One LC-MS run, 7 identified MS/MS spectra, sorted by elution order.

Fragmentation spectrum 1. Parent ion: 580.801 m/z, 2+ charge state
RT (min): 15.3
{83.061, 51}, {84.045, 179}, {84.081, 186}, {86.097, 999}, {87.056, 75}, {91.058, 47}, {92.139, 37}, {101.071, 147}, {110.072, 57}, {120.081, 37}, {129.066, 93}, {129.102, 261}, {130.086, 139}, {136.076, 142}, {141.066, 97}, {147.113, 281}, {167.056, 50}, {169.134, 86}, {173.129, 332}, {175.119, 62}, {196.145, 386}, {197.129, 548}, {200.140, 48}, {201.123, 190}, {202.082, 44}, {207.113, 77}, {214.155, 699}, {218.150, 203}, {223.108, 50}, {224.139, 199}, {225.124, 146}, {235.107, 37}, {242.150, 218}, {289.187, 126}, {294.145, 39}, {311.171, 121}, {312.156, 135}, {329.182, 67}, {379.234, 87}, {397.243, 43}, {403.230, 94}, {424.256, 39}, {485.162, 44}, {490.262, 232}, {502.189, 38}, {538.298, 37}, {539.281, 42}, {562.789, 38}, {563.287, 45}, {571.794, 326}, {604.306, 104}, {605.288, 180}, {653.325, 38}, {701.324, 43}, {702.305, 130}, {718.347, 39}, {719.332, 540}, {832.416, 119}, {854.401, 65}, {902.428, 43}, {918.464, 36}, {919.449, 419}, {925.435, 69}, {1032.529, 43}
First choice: QLSLNN[+0.9840]SNAAK, probability 0.90 / QLSLN[+0.9840]NSNAAK, probability 0.05
Too few site-determining ions to place the modification firmly.
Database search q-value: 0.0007
Interpreted peaks (first sequence): [(147.113, "y1"), (218.150, "y2"), (289.187, "y3"), (403.230, "y4"), (490.262, "y5"), (605.288, "y6"), (719.332, "y7"), (832.416, "y8"), (919.449, "y9"), (1032.529, "y10"), (242.150, "b2"), (329.182, "b3"), (129.102, "y1-H2O"), (130.086, "y1-NH3"), (200.140, "y2-H2O"), (201.123, "y2-NH3"), (294.145, "y6-H2O++"), (701.324, "y7-H2O"), (702.305, "y7-NH3"), (902.428, "y9-NH3"), (224.139, "b2-H2O"), (225.124, "b2-NH3"), (311.171, "b3-H2O"), (312.156, "b3-NH3"), (424.256, "b4-H2O"), (538.298, "b5-H2O"), (539.281, "b5-NH3"), (653.325, "b6-H2O"), (854.401, "b8-H2O"), (925.435, "b9-H2O"), (101.071, "a1"), (214.155, "a2"), (571.794, "precursor-H2O++"), (202.082, "int SN"), (84.045, "Q-NH3 immonium"), (84.081, "K-NH3 immonium"), (86.097, "L/I immonium"), (87.056, "N immonium")]

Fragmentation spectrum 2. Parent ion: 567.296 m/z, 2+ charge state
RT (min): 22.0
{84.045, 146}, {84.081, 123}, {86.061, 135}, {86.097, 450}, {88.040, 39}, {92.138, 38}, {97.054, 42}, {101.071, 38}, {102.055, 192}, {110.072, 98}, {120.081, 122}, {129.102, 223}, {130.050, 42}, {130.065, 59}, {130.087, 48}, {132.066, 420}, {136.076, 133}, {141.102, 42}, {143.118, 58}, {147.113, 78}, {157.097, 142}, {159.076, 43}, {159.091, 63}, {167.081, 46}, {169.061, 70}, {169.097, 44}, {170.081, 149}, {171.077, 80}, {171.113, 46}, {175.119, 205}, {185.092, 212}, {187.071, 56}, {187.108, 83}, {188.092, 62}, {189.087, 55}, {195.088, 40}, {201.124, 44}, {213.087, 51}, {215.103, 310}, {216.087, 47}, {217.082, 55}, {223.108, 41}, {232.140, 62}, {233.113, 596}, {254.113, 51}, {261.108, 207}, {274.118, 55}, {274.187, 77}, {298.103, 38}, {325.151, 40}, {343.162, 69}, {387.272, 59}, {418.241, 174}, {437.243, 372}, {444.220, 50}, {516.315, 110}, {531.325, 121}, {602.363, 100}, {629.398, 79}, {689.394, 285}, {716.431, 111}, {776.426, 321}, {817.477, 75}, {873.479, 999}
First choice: EGETSLEIVR isolated at M+1, probability 0.90
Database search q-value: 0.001
Interpreted peaks: [(175.119, "y1"), (274.187, "y2"), (387.272, "y3"), (516.315, "y4"), (629.398, "y5"), (716.431, "y6"), (817.477, "y7"), (187.071, "b2"), (169.061, "b2-H2O"), (298.103, "b3-H2O"), (102.055, "a1"), (159.076, "a2"), (84.045, "E-H2O immonium"), (86.097, "L/I immonium")]

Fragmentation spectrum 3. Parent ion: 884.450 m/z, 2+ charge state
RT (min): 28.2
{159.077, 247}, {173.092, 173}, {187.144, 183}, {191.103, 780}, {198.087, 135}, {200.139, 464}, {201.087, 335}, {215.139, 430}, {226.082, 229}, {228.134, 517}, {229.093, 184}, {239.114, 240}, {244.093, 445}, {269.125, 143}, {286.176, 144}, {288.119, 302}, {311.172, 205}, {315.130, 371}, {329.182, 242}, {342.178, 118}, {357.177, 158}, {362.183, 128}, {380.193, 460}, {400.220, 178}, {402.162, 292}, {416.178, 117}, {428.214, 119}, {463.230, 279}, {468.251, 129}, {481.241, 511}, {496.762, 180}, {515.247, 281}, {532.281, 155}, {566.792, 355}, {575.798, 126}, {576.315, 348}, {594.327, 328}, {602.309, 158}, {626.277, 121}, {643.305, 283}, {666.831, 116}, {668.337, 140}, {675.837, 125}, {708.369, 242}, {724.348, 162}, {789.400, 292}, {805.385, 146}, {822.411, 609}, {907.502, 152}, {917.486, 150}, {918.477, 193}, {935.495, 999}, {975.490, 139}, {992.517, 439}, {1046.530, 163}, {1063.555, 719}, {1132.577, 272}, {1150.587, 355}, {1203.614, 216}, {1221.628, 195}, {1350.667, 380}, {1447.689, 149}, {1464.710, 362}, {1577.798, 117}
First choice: LEHTINNLGASAENLTA, probability 0.99
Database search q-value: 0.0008
Termini: one end was not made by the enzyme
Interpreted peaks: [(191.103, "y2"), (380.193, "b3"), (481.241, "b4"), (594.327, "b5"), (708.369, "b6"), (822.411, "b7"), (935.495, "b8"), (468.251, "b8++"), (992.517, "b9"), (496.762, "b9++"), (1063.555, "b10"), (532.281, "b10++"), (1150.587, "b11"), (575.798, "b11++"), (1221.628, "b12"), (1350.667, "b13"), (675.837, "b13++"), (1464.710, "b14"), (1577.798, "b15"), (789.400, "b15++"), (173.092, "y2-H2O"), (286.176, "y3-H2O"), (400.220, "y4-H2O"), (362.183, "b3-H2O"), (463.230, "b4-H2O"), (576.315, "b5-H2O"), (805.385, "b7-NH3"), (917.486, "b8-H2O"), (918.477, "b8-NH3"), (975.490, "b9-NH3"), (1046.530, "b10-NH3"), (1132.577, "b11-H2O"), (566.792, "b11-H2O++"), (1203.614, "b12-H2O"), (602.309, "b12-H2O++"), (666.831, "b13-H2O++"), (1447.689, "b14-NH3"), (724.348, "b14-NH3++"), (215.139, "a2"), (907.502, "a8"), (159.077, "int AS"), (200.139, "int IN-CO"), (201.087, "int AE"), (226.082, "int EN-H2O"), (228.134, "int IN"), (229.093, "int NN"), (239.114, "int HT"), (244.093, "int EN"), (288.119, "int SAE"), (311.172, "int TIN-H2O"), (315.130, "int AEN"), (329.182, "int TIN"), (342.178, "int INN"), (357.177, "int ENL"), (402.162, "int SAEN"), (428.214, "int AENL")]

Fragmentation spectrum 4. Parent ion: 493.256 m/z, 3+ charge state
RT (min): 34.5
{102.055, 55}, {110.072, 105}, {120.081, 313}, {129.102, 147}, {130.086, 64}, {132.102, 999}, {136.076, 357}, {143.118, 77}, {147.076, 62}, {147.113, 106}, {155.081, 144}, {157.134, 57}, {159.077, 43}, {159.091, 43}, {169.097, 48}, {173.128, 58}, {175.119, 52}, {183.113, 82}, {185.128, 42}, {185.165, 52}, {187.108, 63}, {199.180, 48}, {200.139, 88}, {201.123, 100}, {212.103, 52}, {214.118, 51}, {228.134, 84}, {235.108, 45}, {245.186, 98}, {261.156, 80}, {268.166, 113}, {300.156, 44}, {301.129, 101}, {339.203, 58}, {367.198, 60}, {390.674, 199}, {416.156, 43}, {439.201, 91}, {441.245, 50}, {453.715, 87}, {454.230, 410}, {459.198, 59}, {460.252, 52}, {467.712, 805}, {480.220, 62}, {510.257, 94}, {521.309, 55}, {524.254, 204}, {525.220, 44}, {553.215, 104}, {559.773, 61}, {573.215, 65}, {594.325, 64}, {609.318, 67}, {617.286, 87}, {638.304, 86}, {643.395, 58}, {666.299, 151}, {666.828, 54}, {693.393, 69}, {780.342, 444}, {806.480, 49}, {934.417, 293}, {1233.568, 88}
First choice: YHDHINPGLADLL, probability 0.99
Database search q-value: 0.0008
Termini: one end was not made by the enzyme
Interpreted peaks: [(132.102, "y1"), (245.186, "y2"), (301.129, "b2"), (416.156, "b3"), (553.215, "b4"), (666.299, "b5"), (780.342, "b6"), (390.674, "b6++"), (439.201, "b7++"), (934.417, "b8"), (467.712, "b8++"), (524.254, "b9++"), (559.773, "b10++"), (1233.568, "b11"), (617.286, "b11++"), (459.198, "b8-NH3++"), (525.220, "a4"), (638.304, "a5"), (155.081, "int PG"), (157.134, "int LA-CO"), (185.128, "int LA"), (200.139, "int IN-CO"), (212.103, "int NP"), (228.134, "int IN"), (268.166, "int PGL"), (300.156, "int LAD"), (339.203, "int PGLA"), (454.230, "int PGLAD"), (480.220, "int DHIN"), (110.072, "H immonium"), (136.076, "Y immonium")]

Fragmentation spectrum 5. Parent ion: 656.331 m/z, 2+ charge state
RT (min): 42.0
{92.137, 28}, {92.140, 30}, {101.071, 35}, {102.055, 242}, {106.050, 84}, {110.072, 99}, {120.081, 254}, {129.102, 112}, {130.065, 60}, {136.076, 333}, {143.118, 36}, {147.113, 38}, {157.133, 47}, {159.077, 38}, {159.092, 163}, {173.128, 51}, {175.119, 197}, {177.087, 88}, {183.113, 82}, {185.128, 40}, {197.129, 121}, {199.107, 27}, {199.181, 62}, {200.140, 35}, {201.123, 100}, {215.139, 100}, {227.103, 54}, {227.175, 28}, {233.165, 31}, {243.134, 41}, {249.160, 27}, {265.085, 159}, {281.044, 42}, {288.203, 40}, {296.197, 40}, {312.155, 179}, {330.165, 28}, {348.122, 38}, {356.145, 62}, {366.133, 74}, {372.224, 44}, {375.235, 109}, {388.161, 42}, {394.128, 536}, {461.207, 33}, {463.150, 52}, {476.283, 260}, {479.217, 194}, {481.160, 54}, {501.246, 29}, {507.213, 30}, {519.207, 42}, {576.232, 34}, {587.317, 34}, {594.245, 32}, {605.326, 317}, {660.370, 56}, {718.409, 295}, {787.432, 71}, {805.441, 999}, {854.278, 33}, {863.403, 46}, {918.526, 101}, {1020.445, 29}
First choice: LC[+47.9847]EISLETSLR, probability 0.90
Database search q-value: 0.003
Interpreted peaks: [(175.119, "y1"), (288.203, "y2"), (375.235, "y3"), (476.283, "y4"), (605.326, "y5"), (718.409, "y6"), (805.441, "y7"), (918.526, "y8"), (265.085, "b2"), (394.128, "b3"), (507.213, "b4"), (594.245, "b5"), (587.317, "y5-H2O"), (787.432, "y7-H2O"), (576.232, "b5-H2O"), (366.133, "a3"), (479.217, "a4"), (173.128, "int IS-CO"), (183.113, "int IS-H2O"), (201.123, "int IS"), (215.139, "int EI-CO"), (243.134, "int EI"), (281.044, "int C[+47.9847]E"), (312.155, "int EIS-H2O"), (330.165, "int EIS"), (481.160, "int C[+47.9847]EIS"), (102.055, "E immonium")]

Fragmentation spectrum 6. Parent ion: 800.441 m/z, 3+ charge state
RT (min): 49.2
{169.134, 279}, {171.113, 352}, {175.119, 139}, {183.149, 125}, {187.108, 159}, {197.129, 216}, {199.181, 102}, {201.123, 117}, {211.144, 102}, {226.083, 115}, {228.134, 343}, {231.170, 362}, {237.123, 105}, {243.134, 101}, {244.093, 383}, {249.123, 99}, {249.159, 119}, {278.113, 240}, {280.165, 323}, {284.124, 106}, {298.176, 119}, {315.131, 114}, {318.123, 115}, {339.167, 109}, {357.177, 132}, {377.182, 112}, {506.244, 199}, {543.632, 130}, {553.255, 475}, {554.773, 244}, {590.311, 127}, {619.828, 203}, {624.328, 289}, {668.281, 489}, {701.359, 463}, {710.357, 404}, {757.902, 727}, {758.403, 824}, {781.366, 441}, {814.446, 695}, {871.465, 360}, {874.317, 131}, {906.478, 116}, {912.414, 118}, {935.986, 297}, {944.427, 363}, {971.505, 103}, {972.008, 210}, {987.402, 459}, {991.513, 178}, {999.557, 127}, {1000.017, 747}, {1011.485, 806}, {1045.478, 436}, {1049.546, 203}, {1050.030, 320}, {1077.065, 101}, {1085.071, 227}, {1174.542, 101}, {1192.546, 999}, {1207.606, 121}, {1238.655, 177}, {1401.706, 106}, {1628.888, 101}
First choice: KLNRPSNEVAEYLLNEAGVAVL, probability 0.90
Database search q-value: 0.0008
Termini: one end was not made by the enzyme
Interpreted peaks: [(231.170, "y2"), (1238.655, "b11"), (619.828, "b11++"), (1401.706, "b12"), (701.359, "b12++"), (757.902, "b13++"), (814.446, "b14++"), (871.465, "b15++"), (935.986, "b16++"), (971.505, "b17++"), (1000.017, "b18++"), (1049.546, "b19++"), (1085.071, "b20++"), (228.134, "int AGV"), (315.131, "int NEA"), (339.167, "int LNE-H2O"), (357.177, "int LNE"), (758.403, "b13++ isotope"), (972.008, "b17++ isotope")]

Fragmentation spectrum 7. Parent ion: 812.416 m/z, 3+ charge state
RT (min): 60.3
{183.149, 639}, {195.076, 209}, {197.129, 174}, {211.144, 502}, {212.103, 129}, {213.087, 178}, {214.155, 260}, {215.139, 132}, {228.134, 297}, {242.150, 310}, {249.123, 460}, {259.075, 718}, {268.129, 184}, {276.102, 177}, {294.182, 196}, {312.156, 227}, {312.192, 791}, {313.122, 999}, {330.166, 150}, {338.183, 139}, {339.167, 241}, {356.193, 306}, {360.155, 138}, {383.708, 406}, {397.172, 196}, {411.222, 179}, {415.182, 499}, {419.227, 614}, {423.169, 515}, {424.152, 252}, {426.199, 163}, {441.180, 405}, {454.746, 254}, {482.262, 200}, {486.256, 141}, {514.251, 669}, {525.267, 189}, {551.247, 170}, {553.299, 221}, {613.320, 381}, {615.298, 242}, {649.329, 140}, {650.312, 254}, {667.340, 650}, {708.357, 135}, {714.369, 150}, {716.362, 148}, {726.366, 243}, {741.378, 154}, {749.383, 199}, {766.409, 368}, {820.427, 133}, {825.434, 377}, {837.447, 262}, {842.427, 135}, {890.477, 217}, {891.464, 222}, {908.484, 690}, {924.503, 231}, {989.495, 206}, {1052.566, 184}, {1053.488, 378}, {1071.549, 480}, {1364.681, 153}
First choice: QINPDVVAAYPITPSTEVVQM[+15.9949]F, probability 0.90
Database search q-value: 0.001
Termini: one end was not made by the enzyme
Interpreted peaks: [(313.122, "y2"), (441.180, "y3"), (1053.488, "y9"), (1364.681, "y12"), (242.150, "b2"), (356.193, "b3"), (667.340, "b6"), (766.409, "b7"), (837.447, "b8"), (908.484, "b9"), (1071.549, "b10"), (249.123, "y2-CH4SO"), (423.169, "y3-H2O"), (424.152, "y3-NH3"), (989.495, "y9-CH4SO"), (338.183, "b3-H2O"), (339.167, "b3-NH3"), (551.247, "b5-NH3"), (649.329, "b6-H2O"), (650.312, "b6-NH3"), (749.383, "b7-NH3"), (820.427, "b8-NH3"), (890.477, "b9-H2O"), (891.464, "b9-NH3"), (214.155, "a2"), (294.182, "int PIT-H2O"), (312.156, "int PDV"), (312.192, "int PIT"), (330.166, "int TEV"), (411.222, "int PDVV"), (415.182, "int PSTE"), (426.199, "int NPDV"), (482.262, "int PDVVA"), (514.251, "int PSTEV"), (553.299, "int PDVVAA"), (613.320, "int PSTEVV")]

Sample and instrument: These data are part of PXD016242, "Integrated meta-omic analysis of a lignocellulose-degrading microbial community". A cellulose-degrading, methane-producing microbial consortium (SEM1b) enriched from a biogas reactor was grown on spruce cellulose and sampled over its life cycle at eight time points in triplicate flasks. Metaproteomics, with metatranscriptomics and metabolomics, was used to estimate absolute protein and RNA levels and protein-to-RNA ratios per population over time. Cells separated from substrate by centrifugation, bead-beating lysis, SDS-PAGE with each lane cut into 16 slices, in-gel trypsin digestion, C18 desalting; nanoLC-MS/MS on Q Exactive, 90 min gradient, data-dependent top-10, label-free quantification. Experimental condition: organism: SEM1b microbial consortium (Ruminiclostridium thermocellum, Coprothermobacter proteolyticus, Methanothermobacter thermautotrophicus and others); material: cells from culture; medium: spruce cellulose medium; time: 38 h. The protein sample was treated with trypsin for digestion. Instrument = Q Exactive; fragmentation = HCD.